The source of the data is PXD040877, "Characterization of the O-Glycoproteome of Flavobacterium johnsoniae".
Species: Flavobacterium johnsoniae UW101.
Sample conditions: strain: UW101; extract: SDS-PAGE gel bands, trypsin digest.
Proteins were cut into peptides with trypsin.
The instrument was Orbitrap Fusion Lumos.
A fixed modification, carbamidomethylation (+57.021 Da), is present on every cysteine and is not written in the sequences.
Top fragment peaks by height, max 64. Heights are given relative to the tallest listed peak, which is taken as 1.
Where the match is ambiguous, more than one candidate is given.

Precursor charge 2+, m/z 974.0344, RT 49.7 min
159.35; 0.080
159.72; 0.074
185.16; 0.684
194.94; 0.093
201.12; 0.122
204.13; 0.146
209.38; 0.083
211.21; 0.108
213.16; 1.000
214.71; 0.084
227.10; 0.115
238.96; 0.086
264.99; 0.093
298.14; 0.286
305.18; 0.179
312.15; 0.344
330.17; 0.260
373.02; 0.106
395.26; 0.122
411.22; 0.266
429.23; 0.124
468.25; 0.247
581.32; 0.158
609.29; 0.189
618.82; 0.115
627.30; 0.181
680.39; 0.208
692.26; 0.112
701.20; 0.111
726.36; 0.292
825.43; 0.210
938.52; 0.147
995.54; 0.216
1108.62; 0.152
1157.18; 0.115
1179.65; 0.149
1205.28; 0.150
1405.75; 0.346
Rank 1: IVLSEPEALSEVVIYTGK (confidence 99%)
Theoretical neutral mass: 1946.0612 Da; Precursor error: -3.6 ppm; Share of listed intensity explained: 70%; Cleavages seen: 10 of 17; Species: Flavobacterium johnsoniae; Neutral mass: 1946.054 Da; Order not fixed by the main ion series: I1-V2, L3-E5, P6-E7, S10-V12, G17-K18
Peak labels: y2 = 204.13 | y3 = 305.18 | y4 = 468.25 | y5 = 581.32 | y6 = 680.39 | y9 = 995.54 | y10 = 1108.62 | y11 = 1179.65 | y13 = 1405.75 | b2 = 213.16 | b4-H2O = 395.26 | a2 = 185.16 | int. LS = 201.12 | int. EP = 227.10 | int. PEA = 298.14 | int. LSE-H2O = 312.15 | int. LSE = 330.17 | int. PEAL = 411.22 | int. VLSE = 429.23 | int. PEALSE = 627.30